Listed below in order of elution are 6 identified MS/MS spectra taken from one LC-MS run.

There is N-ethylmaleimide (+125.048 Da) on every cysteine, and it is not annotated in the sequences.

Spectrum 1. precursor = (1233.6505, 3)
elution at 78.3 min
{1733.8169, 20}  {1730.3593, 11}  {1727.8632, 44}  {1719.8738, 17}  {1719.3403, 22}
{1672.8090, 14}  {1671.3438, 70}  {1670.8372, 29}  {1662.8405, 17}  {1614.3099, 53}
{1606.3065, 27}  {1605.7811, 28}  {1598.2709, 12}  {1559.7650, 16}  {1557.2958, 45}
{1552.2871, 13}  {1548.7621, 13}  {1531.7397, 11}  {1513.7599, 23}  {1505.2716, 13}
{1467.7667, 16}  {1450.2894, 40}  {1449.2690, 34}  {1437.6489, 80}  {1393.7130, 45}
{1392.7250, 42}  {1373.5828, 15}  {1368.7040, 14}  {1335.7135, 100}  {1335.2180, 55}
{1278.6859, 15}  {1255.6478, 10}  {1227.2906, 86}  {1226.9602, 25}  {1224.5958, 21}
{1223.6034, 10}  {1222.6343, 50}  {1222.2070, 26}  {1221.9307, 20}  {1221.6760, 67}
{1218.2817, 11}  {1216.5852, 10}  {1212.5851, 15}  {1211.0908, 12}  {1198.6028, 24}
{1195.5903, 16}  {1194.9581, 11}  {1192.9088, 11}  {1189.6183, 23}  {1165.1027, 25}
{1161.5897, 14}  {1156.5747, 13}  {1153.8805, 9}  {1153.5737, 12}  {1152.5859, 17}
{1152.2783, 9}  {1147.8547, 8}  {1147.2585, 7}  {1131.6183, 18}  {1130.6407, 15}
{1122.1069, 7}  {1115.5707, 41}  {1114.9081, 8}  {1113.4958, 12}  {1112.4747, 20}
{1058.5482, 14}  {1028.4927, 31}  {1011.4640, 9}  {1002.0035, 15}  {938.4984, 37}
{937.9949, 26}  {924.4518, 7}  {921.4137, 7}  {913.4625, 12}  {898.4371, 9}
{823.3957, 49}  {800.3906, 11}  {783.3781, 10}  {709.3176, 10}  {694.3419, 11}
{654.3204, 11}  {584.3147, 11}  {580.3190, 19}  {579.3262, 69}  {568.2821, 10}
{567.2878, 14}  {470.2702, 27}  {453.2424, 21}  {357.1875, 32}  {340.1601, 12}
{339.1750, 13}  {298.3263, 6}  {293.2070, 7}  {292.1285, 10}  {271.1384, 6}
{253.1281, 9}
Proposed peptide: NKNLNSEIDNILVNLRLPAKPEVSSDEDIQYR as its M+2 isotope
Conf.: confident
Peak assignments:
- internal QY, 292.1285
- b3-H2O, 339.1750
- b3-NH3, 340.1601
- b3, 357.1875
- b4-NH3, 453.2424
- b4, 470.2702
- b5-NH3, 567.2878
- y4, 579.3262
- b5, 584.3147
- b6-NH3, 654.3204
- y5, 694.3419
- y13^2+, 783.3781
- b7, 800.3906
- y6, 823.3957
- b8, 913.4625
- y17^2+, 1002.0035
- b9-NH3, 1011.4640
- b9, 1028.4927
- y18^2+, 1058.5482
- y9, 1112.4747
- y19^2+, 1115.5707
- b20-NH3^2+, 1122.1069
- b20^2+, 1130.6407
- y20-NH3^2+, 1156.5747
- y20^2+, 1165.1027
- y31^3+, 1194.9581
- y21^2+, 1221.6760
- p-H2O^3+, 1226.9602
- p-NH3^3+, 1227.2906
- b11, 1255.6478
- y23^2+, 1335.2180
- y23^2+ iso1, 1335.7135
- b12, 1368.7040
- y24^2+, 1392.7250
- y12, 1437.6489
- y25^2+, 1449.2690
- b13, 1467.7667
- y26-NH3^2+, 1505.2716
- y27^2+, 1557.2958
- y28^2+, 1614.3099
- b30-H2O^2+, 1671.3438
- y30^2+, 1727.8632
- y15, 1733.8169

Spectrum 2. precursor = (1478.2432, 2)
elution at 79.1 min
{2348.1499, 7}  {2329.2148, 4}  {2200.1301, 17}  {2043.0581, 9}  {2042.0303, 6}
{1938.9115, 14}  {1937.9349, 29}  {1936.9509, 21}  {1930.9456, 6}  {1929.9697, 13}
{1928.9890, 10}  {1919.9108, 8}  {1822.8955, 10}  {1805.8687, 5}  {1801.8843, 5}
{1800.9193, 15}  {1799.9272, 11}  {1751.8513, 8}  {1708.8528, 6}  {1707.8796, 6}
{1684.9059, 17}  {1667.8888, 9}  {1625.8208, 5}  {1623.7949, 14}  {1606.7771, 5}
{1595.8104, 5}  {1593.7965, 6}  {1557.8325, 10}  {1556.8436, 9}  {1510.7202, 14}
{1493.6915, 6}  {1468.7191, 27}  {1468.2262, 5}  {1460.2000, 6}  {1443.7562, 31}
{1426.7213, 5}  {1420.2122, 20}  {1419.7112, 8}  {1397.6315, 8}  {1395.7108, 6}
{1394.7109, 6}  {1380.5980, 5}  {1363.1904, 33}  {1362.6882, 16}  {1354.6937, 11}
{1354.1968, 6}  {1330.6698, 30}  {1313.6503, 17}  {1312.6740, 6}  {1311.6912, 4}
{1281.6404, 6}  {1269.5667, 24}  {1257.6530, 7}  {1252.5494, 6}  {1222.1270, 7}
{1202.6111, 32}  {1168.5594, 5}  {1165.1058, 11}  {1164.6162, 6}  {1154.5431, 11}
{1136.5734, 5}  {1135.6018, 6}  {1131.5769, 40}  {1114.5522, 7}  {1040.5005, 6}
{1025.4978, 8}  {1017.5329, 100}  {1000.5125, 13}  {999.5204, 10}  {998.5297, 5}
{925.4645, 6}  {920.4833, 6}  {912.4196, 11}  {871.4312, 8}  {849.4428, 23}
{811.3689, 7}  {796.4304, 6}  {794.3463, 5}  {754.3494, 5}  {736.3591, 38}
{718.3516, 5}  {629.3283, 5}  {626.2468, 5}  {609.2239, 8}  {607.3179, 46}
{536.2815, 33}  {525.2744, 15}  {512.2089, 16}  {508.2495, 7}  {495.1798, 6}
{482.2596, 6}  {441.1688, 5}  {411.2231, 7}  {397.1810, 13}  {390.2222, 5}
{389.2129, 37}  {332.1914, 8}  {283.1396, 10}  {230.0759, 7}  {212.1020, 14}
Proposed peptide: DNPNANKGTLEDQIIQANPALEAFGNAK as its M+2 isotope
Conf.: confident
Peak assignments:
- internal NP, 212.1020
- b2, 230.0759
- internal PNA, 283.1396
- y3, 332.1914
- y4, 389.2129
- internal NPNA, 397.1810
- internal PALE, 411.2231
- b4, 441.1688
- internal PALEA, 482.2596
- b5-NH3, 495.1798
- b5, 512.2089
- internal PNANK, 525.2744
- y5, 536.2815
- y6, 607.3179
- b6-NH3, 609.2239
- b6, 626.2468
- internal PALEAF, 629.3283
- y7-H2O, 718.3516
- y7, 736.3591
- b7, 754.3494
- b8-NH3, 794.3463
- b8, 811.3689
- y8, 849.4428
- b9, 912.4196
- y9, 920.4833
- y10-H2O, 999.5204
- y10-NH3, 1000.5125
- y10, 1017.5329
- b10, 1025.4978
- y11-NH3, 1114.5522
- y11, 1131.5769
- b11, 1154.5431
- y22^2+, 1164.6162
- y12, 1202.6111
- b12-NH3, 1252.5494
- b12, 1269.5667
- y13-H2O, 1312.6740
- y13-NH3, 1313.6503
- y13, 1330.6698
- y26-NH3^2+, 1354.1968
- y26-NH3^2+ iso1, 1354.6937
- y26^2+, 1362.6882
- y26^2+ iso1, 1363.1904
- b13-NH3, 1380.5980
- b13, 1397.6315
- y27^2+, 1419.7112
- y27^2+ iso1, 1420.2122
- y14-NH3, 1426.7213
- y14, 1443.7562
- p-H2O^2+, 1468.2262
- p-NH3^2+, 1468.7191
- b14-NH3, 1493.6915
- b14, 1510.7202
- y15, 1556.8436
- b15-NH3, 1606.7771
- b15, 1623.7949
- y16-NH3, 1667.8888
- y16, 1684.9059
- b16, 1751.8513
- y17, 1799.9272
- y17 iso1, 1800.9193
- b17-NH3, 1805.8687
- b17, 1822.8955
- b18-NH3, 1919.9108
- y18, 1928.9890
- b18, 1936.9509
- y19, 2042.0303
- y21, 2200.1301

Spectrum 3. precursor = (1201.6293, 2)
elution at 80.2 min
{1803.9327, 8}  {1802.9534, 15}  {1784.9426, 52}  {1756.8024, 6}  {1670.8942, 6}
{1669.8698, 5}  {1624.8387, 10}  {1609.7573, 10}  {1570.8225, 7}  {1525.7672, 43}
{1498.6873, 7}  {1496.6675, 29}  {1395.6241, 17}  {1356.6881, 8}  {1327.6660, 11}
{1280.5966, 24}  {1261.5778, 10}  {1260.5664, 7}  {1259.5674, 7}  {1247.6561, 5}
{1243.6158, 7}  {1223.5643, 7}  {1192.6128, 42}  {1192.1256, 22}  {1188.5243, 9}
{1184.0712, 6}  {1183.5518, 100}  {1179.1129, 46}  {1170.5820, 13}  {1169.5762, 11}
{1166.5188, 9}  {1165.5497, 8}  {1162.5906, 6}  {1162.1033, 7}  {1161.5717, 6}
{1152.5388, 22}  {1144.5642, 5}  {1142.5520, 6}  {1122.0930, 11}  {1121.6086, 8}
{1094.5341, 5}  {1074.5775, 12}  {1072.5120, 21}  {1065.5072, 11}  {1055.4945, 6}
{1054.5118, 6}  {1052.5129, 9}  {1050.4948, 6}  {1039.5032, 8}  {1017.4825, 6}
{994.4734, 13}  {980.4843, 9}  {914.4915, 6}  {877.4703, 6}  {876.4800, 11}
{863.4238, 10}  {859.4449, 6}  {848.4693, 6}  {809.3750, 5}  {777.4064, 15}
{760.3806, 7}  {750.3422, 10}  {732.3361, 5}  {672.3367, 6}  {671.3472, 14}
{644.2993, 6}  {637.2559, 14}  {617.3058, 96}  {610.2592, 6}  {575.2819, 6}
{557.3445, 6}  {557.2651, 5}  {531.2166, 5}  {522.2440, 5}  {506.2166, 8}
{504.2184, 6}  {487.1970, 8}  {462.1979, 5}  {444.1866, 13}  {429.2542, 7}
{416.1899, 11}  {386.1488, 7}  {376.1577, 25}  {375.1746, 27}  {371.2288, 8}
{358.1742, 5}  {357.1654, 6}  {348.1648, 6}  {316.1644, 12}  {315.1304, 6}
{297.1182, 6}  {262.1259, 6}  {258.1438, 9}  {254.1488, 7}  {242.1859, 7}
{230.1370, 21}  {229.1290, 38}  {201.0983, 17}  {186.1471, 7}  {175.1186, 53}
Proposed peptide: LTGMAFRVPTPNVSVVDLTCR as its M+1 isotope
Conf.: probable
Peak assignments:
- y1, 175.1186
- b3-H2O, 254.1488
- y2-NH3, 386.1488
- y3-NH3, 487.1970
- y3, 504.2184
- y4, 617.3058
- y5, 732.3361
- b7-NH3, 760.3806
- b7, 777.4064
- b8-NH3, 859.4449
- b8, 876.4800
- b10, 1074.5775
- y20^2+, 1144.5642
- p-H2O^2+, 1192.1256
- p-NH3^2+, 1192.6128
- y11, 1327.6660
- y13, 1525.7672
- b15, 1570.8225
- y14, 1624.8387
- b17, 1784.9426

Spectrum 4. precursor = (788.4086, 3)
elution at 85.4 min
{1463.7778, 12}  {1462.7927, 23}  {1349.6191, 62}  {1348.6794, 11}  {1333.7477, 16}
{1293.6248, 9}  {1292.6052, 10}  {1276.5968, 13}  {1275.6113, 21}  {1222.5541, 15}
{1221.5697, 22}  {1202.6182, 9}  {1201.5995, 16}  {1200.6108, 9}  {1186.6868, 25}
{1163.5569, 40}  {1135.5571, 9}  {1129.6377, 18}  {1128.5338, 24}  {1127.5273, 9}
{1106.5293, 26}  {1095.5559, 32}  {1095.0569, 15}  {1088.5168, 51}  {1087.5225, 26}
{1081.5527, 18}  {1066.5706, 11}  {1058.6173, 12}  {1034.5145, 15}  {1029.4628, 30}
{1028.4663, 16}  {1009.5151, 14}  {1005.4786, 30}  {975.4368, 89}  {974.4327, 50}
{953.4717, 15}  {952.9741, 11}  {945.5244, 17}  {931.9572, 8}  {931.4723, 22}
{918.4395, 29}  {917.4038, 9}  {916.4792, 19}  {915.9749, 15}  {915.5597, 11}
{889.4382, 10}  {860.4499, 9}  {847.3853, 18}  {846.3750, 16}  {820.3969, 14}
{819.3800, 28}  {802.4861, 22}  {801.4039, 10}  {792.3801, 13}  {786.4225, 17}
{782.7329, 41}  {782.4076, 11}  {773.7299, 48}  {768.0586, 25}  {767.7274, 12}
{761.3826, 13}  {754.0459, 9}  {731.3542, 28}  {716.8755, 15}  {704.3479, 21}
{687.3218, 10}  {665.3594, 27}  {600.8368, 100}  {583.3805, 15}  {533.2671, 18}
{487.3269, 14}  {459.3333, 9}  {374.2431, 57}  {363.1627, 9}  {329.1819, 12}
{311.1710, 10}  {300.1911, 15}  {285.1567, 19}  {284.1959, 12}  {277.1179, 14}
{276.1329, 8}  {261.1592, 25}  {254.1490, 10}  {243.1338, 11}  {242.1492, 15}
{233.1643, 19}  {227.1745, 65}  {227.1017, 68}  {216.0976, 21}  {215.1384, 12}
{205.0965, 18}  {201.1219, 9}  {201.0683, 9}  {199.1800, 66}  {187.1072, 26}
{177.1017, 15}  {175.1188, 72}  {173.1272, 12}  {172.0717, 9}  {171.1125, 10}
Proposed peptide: NTLLQAELEELRAVVEQTER with a sodium ion in place of a proton (+21.982 Da); the site is not settled
Conf.: probable
Peak assignments:
- y1, 175.1188
- b2, 216.0976
- b3-H2O, 311.1710
- b3, 329.1819
- y4, 533.2671
- y10^2+, 600.8368
- y11^2+, 665.3594
- b12^2+, 716.8755
- y6, 761.3826
- p-H2O^3+, 782.4076
- p-NH3^3+, 782.7329
- y13^2+, 786.4225
- b7, 792.3801
- y7, 860.4499
- b16^2+, 915.9749
- b16^2+ iso1, 916.4792
- y8, 931.4723
- y16-NH3^2+, 952.9741
- y16-NH3^2+ iso1, 953.4717
- y17-NH3^2+, 1009.5151
- b9, 1034.5145
- b19^2+, 1095.0569
- b19^2+ iso1, 1095.5559
- a10, 1135.5571
- b10, 1163.5569

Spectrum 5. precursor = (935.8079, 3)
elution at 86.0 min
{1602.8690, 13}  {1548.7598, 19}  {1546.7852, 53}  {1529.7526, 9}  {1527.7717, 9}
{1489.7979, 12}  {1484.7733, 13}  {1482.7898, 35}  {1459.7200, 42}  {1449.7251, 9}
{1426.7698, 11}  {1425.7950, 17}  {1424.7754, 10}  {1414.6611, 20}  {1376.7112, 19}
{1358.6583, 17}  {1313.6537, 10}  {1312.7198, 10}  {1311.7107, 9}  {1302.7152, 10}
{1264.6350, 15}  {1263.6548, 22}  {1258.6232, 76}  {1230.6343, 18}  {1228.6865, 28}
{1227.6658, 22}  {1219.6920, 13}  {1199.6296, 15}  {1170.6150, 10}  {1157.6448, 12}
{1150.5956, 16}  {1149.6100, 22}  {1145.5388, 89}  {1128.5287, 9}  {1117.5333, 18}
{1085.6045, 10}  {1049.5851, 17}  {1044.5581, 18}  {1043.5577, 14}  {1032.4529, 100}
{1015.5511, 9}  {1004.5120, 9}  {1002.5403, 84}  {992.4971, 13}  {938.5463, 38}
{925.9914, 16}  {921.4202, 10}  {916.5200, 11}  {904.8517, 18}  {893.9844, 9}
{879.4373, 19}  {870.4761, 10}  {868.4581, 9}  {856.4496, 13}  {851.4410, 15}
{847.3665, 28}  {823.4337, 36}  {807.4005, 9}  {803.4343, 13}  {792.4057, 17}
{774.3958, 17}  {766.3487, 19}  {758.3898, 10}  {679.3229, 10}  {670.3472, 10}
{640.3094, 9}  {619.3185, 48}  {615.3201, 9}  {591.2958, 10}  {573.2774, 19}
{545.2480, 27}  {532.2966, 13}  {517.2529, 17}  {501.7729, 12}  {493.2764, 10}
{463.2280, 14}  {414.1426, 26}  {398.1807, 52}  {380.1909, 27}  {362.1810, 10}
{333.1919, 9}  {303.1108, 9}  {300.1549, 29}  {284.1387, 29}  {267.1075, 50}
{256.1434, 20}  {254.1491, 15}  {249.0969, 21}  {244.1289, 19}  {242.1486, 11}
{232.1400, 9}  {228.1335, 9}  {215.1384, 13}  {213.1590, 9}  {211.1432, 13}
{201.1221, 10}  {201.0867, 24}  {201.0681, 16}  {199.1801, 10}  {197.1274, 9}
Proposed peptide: HEPVGVCGQIIPWNFPLLM(ox)QAWK as its M+1 isotope
Conf.: confident
Peak assignments:
- b2-H2O, 249.0969
- internal PVG, 254.1491
- b2, 267.1075
- y2, 333.1919
- internal PWN, 398.1807
- internal CGQ, 414.1426
- b4, 463.2280
- y8^2+, 501.7729
- internal PWNF, 545.2480
- b10^2+, 573.2774
- y5-CH4SO, 615.3201
- b6, 619.3185
- y5, 679.3229
- y6, 792.4057
- b7, 847.3665
- y8-CH4SO, 938.5463
- y8, 1002.5403
- b9, 1032.4529
- b10, 1145.5388
- y9, 1149.6100
- a11, 1230.6343
- b11, 1258.6232
- y10, 1263.6548
- y11, 1449.7251
- y12-CH4SO, 1482.7898
- y12-NH3, 1529.7526
- y12, 1546.7852

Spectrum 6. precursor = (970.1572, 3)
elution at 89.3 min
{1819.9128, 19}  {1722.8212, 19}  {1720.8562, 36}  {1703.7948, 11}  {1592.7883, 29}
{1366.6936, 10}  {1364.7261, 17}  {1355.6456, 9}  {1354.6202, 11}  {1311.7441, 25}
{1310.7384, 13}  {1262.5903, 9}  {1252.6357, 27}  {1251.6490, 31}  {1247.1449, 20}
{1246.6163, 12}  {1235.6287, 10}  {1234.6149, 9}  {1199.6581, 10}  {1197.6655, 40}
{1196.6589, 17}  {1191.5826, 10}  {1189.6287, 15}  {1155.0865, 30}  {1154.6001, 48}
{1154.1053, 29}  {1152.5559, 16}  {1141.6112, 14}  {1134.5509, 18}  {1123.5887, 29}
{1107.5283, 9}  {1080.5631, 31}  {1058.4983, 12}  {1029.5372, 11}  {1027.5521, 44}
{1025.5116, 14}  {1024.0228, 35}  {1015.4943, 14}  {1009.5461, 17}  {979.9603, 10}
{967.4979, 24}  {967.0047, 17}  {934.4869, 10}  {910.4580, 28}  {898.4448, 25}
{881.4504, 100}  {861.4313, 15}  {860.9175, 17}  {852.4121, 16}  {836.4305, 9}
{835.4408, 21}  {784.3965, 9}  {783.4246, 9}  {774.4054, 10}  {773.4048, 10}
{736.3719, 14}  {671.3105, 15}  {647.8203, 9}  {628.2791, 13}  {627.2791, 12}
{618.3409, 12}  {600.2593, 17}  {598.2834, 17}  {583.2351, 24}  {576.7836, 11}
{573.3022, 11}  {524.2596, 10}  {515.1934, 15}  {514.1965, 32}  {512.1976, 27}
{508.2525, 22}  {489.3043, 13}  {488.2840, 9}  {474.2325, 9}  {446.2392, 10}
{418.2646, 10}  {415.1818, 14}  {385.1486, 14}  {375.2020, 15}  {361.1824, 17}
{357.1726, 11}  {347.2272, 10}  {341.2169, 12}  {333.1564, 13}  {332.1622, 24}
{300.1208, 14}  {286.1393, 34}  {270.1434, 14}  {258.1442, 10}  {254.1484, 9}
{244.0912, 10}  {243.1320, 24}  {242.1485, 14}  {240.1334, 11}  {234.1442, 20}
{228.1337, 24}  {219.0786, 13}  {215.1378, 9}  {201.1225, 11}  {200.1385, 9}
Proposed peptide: GDLENAFLNLVQCIQNKPLYFADR as its M+2 isotope
Conf.: confident
Peak assignments:
- a3, 258.1442
- b3, 286.1393
- internal NAF, 333.1564
- internal LNL, 341.2169
- y3, 361.1824
- internal FLN, 375.2020
- b4, 415.1818
- internal NAFL, 446.2392
- internal FLNL, 488.2840
- y4, 508.2525
- b5-NH3, 512.1976
- b6-NH3, 583.2351
- b6, 600.2593
- y5, 671.3105
- y6, 784.3965
- y13-NH3^2+, 852.4121
- y13^2+, 860.9175
- y7, 881.4504
- y14^2+, 910.4580
- y15^2+, 967.0047
- y15^2+ iso1, 967.4979
- y8, 1009.5461
- y16^2+, 1024.0228
- y17^2+, 1080.5631
- y9, 1123.5887
- y18^2+, 1154.1053
- y18^2+ iso1, 1154.6001
- y19^2+, 1189.6287
- b20-NH3^2+, 1191.5826
- y10-NH3, 1234.6149
- y10-NH3 iso1, 1235.6287
- y10, 1251.6490
- y11, 1364.7261
- y12, 1592.7883
- y13-NH3, 1703.7948
- y13, 1720.8562
- y14, 1819.9128

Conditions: This one is from Rattus norvegicus. The sample: material: cardiac mitochondria; treatment: ex vivo ischemia-reperfusion; medium: hyperglycemic Krebs-Henseleit buffer. Protease: trypsin. What were the spectra measured on? Q Exactive HF.